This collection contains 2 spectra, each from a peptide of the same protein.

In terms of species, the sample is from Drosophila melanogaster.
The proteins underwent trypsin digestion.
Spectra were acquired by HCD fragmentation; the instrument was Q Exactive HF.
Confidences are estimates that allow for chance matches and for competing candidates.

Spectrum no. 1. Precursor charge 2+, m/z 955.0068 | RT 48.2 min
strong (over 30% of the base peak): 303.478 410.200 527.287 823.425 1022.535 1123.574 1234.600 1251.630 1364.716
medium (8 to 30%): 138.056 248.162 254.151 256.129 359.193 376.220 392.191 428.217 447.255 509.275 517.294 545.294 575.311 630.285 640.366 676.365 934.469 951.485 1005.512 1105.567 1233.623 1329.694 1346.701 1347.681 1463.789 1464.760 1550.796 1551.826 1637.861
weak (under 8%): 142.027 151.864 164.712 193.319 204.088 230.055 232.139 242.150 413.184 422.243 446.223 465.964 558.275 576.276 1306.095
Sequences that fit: {"ATVSSVIQTAQFTQAGATK": "confident, 99%"}
Peak labels:
| m/z | ion |
|---|---|
| 242.150 | internal IQ |
| 248.162 | y2 |
| 254.151 | b3-H2O |
| 359.193 | b4 |
| 376.220 | y4 |
| 428.217 | b5-H2O |
| 446.223 | b5 |
| 447.255 | y5 |
| 517.294 | a6 |
| 527.287 | b6-H2O |
| 545.294 | b6 |
| 575.311 | y6 |
| 640.366 | b7-H2O |
| 676.365 | y7 |
| 823.425 | y8 |
| 934.469 | y9-NH3 |
| 951.485 | y9 |
| 1005.512 | y10-NH3 |
| 1022.535 | y10 |
| 1105.567 | y11-H2O |
| 1123.574 | y11 |
| 1233.623 | b12 |
| 1234.600 | y12-NH3 |
| 1251.630 | y12 |
| 1346.701 | y13-H2O |
| 1347.681 | y13-NH3 |
| 1364.716 | y13 |
| 1463.789 | y14 |
| 1550.796 | y15 |
| 1637.861 | y16 |

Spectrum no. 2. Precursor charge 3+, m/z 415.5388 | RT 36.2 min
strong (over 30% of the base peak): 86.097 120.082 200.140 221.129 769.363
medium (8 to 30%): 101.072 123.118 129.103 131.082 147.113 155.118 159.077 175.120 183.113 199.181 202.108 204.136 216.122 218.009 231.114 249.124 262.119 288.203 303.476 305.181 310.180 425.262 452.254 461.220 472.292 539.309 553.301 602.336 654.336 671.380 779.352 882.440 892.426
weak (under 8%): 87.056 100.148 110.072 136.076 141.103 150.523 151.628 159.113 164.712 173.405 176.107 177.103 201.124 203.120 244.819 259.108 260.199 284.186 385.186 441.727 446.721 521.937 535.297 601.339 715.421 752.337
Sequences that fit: {"TFNIDDNHLR": "confident, 99%"}
Peak labels:
| m/z | ion |
|---|---|
| 86.097 | immonium L/I |
| 87.056 | immonium N |
| 110.072 | immonium H |
| 120.082 | immonium F |
| 175.120 | y1 |
| 221.129 | a2 |
| 231.114 | b2-H2O |
| 249.124 | b2 |
| 262.119 | internal FN |
| 288.203 | y2 |
| 385.186 | y6²⁺ |
| 425.262 | y3 |
| 441.727 | y7²⁺ |
| 539.309 | y4 |
| 654.336 | y5 |
| 752.337 | y6-NH3 |
| 769.363 | y6 |
| 882.440 | y7 |

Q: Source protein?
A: RNA-directed DNA polymerase (ORF, Q94885).

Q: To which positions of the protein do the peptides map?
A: ATVSSVIQTAQFTQAGATK (137-155), TFNIDDNHLR (209-218).

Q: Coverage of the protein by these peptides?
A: The peptides include 29 of the 1494 residues of the protein (2%).